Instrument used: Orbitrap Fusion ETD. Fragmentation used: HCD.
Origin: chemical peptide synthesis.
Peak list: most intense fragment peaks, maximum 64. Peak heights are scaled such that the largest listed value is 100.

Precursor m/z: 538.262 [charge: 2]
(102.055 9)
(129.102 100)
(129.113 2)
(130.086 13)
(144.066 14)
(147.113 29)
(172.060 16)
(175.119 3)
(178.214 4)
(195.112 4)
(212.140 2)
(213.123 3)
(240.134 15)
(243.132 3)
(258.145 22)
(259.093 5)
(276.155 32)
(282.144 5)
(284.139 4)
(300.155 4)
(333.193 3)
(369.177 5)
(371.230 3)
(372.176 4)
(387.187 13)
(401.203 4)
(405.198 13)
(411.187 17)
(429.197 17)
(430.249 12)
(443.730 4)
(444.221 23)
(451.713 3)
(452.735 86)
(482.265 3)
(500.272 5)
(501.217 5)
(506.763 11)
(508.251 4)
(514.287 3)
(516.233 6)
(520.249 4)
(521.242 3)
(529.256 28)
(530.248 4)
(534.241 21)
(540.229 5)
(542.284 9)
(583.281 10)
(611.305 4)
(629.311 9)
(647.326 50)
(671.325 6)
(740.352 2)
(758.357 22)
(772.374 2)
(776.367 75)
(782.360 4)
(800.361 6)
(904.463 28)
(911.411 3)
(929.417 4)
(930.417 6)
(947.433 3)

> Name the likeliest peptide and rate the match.
(ac)-EKELEEEK - fairly high

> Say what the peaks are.
Imm-E (102.055); y(1)-H2O (129.102); y(1)-NH3 (130.086); a(1) (144.066); y(1) (147.113); b(1) (172.060); int. EL (243.132); y(2)-H2O (258.145); int. EE (259.093); y(2) (276.155); b(2)-H2O (282.144); b(2) (300.155); int. KEL (371.230); int. ELE (372.176); y(3)-H2O (387.187); a(3) (401.203); y(3) (405.198); b(3)-H2O (411.187); b(3) (429.197); y(7)-H2O(2+) (443.730); y(7)-NH3(2+) (444.221); y(7)(2+) (452.735); int. KELE (500.272); int. ELEE (501.217); a(4) (514.287); y(4)-H2O (516.233); precursor-H2O(2+) (529.256); y(4) (534.241); b(4) (542.284); y(5)-H2O (629.311); y(5) (647.326); b(5) (671.325); y(6)-H2O (758.357); a(6) (772.374); y(6) (776.367); b(6)-H2O (782.360); b(6) (800.361); y(7) (904.463); b(7) (929.417)

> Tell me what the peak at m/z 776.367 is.
Ion y(6) is the peak at m/z 776.367: the last 6 residues (ELEEEK), charge 1+.

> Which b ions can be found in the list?
b1, b2, b3, b4, b5, b6 and b7.